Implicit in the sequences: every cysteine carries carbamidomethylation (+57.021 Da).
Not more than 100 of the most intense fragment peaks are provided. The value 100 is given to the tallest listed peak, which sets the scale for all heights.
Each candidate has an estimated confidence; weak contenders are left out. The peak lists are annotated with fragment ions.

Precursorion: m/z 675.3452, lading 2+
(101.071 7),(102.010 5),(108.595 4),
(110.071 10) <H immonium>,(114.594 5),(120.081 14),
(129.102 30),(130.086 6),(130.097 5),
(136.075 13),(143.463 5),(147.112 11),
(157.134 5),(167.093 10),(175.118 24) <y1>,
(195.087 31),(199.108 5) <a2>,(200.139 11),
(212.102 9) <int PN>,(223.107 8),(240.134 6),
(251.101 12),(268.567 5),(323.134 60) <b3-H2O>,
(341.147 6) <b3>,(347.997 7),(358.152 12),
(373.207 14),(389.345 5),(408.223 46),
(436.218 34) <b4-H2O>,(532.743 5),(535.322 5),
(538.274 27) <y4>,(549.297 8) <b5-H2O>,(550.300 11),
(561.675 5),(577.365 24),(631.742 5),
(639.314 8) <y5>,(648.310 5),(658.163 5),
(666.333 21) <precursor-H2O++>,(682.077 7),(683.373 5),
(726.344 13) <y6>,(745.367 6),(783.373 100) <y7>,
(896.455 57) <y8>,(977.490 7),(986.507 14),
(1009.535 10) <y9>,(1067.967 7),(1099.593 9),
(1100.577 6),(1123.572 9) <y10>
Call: EPNLLGSTPHER 0.99
Mods: none
Calculated monoisotopic mass: 1348.6735 Da
Precursor error: +1.7 ppm
Share of listed intensity explained: 50%
Protein match: glutathione transferase (AXG93_40s1070, A0A176WDZ4)
Residues: 78-89
Species: Marchantia polymorpha
Observed mass: 1348.676 Da

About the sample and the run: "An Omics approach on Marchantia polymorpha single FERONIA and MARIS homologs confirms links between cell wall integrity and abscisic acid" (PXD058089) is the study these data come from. Source species: Marchantia polymorpha. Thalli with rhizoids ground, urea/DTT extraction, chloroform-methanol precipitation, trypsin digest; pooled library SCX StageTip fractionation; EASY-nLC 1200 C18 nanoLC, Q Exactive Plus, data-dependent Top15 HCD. Cleaved with trypsin. How were the spectra acquired? On Q Exactive Plus, using HCD.